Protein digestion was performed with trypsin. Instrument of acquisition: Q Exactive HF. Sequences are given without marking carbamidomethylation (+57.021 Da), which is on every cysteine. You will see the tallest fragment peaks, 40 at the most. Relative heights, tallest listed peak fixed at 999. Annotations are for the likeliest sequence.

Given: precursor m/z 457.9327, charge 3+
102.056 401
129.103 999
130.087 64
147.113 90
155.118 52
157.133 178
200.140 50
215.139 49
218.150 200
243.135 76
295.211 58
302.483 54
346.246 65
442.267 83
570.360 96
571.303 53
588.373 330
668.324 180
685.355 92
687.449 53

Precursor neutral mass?
1370.776 Da, the result of (m/z minus 1.00728) times 3.

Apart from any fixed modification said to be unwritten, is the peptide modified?
No, nothing to report.

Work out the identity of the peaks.
- y1, 147.113
- y2, 218.150
- y3, 346.246
- y5, 588.373
- y6, 687.449
- b2, 200.140
- b4, 442.267
- b6, 685.355
- y1-H2O, 129.103
- y1-NH3, 130.087
- y5-H2O, 570.360
- b3-H2O, 295.211
- b6-NH3, 668.324
- int LE-CO, 215.139
- int LE, 243.135
- imm E, 102.056

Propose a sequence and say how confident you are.
KALEENVELKAK 99%

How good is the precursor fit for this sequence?
The calculated m/z is 457.9329, so the error is -0.5 ppm.